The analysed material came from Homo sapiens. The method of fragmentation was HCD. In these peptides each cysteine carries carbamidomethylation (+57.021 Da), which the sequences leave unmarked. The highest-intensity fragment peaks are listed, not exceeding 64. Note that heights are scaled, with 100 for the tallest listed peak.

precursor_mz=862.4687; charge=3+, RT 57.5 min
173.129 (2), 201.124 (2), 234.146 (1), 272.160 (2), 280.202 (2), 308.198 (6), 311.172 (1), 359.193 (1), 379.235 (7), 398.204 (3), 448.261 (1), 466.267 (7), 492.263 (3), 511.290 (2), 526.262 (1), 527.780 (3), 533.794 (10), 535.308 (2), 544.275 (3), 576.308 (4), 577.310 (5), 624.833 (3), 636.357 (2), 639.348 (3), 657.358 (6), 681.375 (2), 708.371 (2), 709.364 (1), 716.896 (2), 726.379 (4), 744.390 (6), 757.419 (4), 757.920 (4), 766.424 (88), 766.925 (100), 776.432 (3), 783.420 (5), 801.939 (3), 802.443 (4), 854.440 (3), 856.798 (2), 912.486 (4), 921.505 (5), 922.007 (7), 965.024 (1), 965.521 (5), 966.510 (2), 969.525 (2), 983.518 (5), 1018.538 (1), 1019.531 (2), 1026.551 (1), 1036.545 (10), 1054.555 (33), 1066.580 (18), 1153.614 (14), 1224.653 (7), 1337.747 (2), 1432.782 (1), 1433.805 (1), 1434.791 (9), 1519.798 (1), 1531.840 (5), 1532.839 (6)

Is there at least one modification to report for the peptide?
None.

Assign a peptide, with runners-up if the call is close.
SLASGQLSPAAAPPLASPSVFTSTLSK [99%]

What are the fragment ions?
a2 at 173.129, b2 at 201.124, y2 at 234.146, b3 at 272.160, int PPL at 308.198, int PAAA at 311.172, b4 at 359.193, int APPL at 379.235, b5-18 at 398.204, int PPLAS at 466.267, b6-18 at 526.262, y10^2 at 533.794, y5 at 535.308, b6 at 544.275, y11^2 at 577.310, y6 at 636.357, b7-18 at 639.348, b7 at 657.358, b8-18 at 726.379, b8 at 744.390, y15-18^2 at 757.419, y15-18^2 M+1 at 757.920, y15^2 at 766.424, y15^2 M+1 at 766.925, y7 at 783.420, y16^2 at 801.939, y16^2 M+1 at 802.443, prec-17^3 at 856.798, b10 at 912.486, y19^2 at 921.505, y19^2 M+1 at 922.007, y20^2 at 965.024, y9 at 969.525, b11 at 983.518, b12-18 at 1036.545, b12 at 1054.555, y10 at 1066.580, y11 at 1153.614, y12 at 1224.653, y13 at 1337.747, b16 at 1432.782, y14 at 1434.791, y15 at 1531.840, y15 M+1 at 1532.839